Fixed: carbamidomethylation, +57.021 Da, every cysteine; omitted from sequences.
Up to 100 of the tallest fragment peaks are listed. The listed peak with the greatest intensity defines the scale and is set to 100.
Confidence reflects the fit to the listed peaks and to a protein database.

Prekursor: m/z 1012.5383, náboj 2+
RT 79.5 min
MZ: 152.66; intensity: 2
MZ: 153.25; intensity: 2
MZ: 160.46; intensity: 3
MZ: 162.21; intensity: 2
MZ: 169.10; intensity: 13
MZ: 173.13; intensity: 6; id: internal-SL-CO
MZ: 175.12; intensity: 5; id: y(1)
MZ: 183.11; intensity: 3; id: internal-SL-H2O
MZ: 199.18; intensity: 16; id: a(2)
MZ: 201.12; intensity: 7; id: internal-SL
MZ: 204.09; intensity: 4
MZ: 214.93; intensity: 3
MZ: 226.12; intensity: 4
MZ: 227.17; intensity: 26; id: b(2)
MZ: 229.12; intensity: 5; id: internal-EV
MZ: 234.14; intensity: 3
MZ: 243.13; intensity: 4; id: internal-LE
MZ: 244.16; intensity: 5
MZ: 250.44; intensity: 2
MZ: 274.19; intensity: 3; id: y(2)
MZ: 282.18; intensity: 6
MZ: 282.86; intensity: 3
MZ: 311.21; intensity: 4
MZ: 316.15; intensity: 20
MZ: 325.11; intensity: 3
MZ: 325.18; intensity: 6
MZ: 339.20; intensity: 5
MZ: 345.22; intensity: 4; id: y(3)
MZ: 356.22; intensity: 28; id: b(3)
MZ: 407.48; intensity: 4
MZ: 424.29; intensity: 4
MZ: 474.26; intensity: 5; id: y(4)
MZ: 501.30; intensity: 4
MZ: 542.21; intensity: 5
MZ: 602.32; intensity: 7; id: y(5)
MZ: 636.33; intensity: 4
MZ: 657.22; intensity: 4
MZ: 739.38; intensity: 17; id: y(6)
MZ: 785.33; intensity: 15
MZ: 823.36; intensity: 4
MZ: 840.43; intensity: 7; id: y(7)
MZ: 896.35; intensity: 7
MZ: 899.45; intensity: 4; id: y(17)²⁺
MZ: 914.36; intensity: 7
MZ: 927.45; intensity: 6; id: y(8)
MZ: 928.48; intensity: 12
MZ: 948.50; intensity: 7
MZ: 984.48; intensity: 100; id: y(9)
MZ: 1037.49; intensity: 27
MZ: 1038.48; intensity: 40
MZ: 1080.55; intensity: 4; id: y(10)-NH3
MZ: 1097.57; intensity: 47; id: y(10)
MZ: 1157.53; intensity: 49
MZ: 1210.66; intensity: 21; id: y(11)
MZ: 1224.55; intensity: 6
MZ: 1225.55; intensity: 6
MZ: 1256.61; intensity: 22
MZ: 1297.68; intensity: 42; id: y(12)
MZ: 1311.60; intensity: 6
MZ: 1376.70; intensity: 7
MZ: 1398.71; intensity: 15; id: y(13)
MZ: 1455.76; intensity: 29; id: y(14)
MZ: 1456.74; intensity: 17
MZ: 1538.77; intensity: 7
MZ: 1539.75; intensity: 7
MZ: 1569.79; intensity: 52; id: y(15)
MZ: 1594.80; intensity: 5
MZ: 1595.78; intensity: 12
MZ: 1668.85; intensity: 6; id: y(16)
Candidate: ILEVNGTSLIGSTHQEAVR, probability 0.99
Modified residues: none
Bonds covered: 17 of 18
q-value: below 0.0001
Taxon: Mytilus edulis
Observed mass: 2023.062 Da

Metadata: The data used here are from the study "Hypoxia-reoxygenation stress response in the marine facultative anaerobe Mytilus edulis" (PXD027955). Origin (species): Mytilus edulis. Experimental condition: material: digestive gland mitochondria; extract: phosphoprotein enrichment; treatment: hypoxia-reoxygenation (10 min anoxia, 15 min reoxygenation). The peptides result from digestion with trypsin. MS instrument: Q Exactive.